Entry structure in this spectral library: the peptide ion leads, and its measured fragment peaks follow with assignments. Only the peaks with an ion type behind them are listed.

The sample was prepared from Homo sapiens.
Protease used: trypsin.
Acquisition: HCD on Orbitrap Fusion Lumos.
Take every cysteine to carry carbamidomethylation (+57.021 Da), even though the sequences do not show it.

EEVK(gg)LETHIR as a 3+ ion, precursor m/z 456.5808
175.119 492 y1
213.134 269 y3++
231.097 300 a2
241.080 242 b2-H2O
263.661 397 y4++
288.201 406 y2
425.263 461 y3
505.790 458 y7++
526.310 834 y4
555.329 235 y8++
655.353 999 y5
768.435 948 y6
Confidence: very strong

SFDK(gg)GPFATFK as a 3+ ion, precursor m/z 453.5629
120.080 363 imm F
129.102 297 y1-H2O
130.086 62 y1-NH3
147.112 218 y1
207.112 999 a2
235.108 120 b2
294.181 233 y2
302.148 74 internal-GPF
395.226 145 y3
448.255 80 y4-H2O
466.267 219 y4
613.337 263 y5
710.386 199 y6
767.408 519 y7
Confidence: very strong